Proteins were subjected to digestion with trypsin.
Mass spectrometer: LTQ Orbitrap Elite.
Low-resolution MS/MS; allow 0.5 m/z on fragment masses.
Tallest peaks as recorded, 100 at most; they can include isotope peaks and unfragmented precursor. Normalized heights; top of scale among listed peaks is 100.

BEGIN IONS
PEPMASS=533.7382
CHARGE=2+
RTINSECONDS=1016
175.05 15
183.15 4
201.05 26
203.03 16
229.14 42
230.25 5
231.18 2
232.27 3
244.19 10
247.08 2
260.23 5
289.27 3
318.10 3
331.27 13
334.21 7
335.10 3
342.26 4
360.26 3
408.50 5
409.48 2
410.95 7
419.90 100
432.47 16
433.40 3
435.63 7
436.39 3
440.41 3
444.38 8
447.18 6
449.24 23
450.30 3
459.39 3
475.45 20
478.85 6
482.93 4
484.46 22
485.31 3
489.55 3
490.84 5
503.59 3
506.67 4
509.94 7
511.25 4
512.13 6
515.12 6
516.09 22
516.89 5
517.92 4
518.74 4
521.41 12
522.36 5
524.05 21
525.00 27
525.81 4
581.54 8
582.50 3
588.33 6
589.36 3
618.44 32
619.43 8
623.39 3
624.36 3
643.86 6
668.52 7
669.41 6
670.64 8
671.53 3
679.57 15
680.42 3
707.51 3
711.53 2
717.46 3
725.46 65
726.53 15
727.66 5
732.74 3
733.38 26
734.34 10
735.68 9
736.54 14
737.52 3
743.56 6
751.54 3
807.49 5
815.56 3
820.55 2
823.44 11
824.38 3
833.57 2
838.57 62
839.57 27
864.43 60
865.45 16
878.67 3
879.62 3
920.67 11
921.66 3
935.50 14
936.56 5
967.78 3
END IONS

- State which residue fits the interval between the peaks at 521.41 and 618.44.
  Subtraction gives 97.03, which matches the residue mass of proline (P) (97.05).

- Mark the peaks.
  y2 +PK = 244.19; y4 +NY = 521.41; y5 +P = 618.44; y6 +D = 733.38; y7 +M = 864.43; y8 +A = 935.50; b2 +MA = 203.03; b3 +M = 334.21; b4 +D = 449.24; b7 +PNY = 823.44; a2 = 175.05; precursor-H2O++ = 525.00; b4 isotope = 450.30; y4 isotope = 522.36; y5 isotope = 619.43; y6 isotope = 734.34; b7 isotope = 824.38; y7 isotope = 865.45; y8 isotope = 936.56

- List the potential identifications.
  1. MAMDPNYPK 99%

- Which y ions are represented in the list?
  y2, y4, y5, y6, y7 and y8.

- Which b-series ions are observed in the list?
  b2, b3, b4 and b7.

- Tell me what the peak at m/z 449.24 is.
  That peak, m/z 449.24, is b4: the first 4 residues (MAMD), charge 1+.

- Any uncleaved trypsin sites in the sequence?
  No site was missed.